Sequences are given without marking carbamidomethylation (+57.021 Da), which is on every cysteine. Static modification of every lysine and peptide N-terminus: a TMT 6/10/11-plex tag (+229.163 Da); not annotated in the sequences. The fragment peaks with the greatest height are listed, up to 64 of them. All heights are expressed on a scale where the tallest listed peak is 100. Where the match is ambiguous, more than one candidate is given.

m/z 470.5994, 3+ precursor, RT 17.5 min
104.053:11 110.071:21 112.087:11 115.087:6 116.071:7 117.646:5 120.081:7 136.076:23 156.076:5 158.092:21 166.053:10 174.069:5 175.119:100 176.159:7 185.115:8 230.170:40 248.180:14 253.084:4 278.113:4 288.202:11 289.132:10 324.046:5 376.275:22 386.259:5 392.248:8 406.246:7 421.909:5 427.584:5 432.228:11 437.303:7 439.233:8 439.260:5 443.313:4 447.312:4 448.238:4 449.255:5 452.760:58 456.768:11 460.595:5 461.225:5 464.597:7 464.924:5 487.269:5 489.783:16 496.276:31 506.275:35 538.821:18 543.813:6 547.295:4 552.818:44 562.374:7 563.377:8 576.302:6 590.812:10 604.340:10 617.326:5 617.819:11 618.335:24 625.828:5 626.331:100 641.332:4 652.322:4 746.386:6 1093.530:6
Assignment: SDKDSLMR
Confidence: 99%
Also possible: none found
Elemental formula: C53[13C]8H106N14[15N]2O19S
Monoisotopic mass: 1408.7750 Da
Mass error: +1.0 ppm
Explained intensity: 49%
Bond coverage: 6 of 7
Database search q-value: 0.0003
From protein: Methyl-accepting chemotaxis protein (E8L03_11560, A0ABX6NH34)
Residues: 492-499
Protein's organism: Oceanidesulfovibrio marinus
Peak annotations: y1 (175.12), y4 (506.28), y6^2+ (489.78), y7^2+ (547.30), b2 (432.23), b4^2+ (452.76), b5^2+ (496.28), b6^2+ (552.82), b7^2+ (618.34), y1-NH3 (158.09), y2-NH3 (289.13), b5-H2O^2+ (487.27), b6-H2O^2+ (543.81), p-H2O^3+ (464.60), p-NH3^3+ (464.92), imm M (104.05), imm R-NH3 (112.09), intact tag (230.17)

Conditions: Material from Oceanidesulfovibrio marinus was analysed. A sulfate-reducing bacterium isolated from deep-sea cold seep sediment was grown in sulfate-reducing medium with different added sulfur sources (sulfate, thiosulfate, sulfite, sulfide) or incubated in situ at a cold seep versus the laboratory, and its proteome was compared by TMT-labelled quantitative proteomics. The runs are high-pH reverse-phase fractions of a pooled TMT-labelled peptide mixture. Conditions of this sample: run type: fraction series; strain: CS1; material: cells. The peptides come from proteins digested with trypsin. Which instrument and fragmentation? Q Exactive Plus and HCD.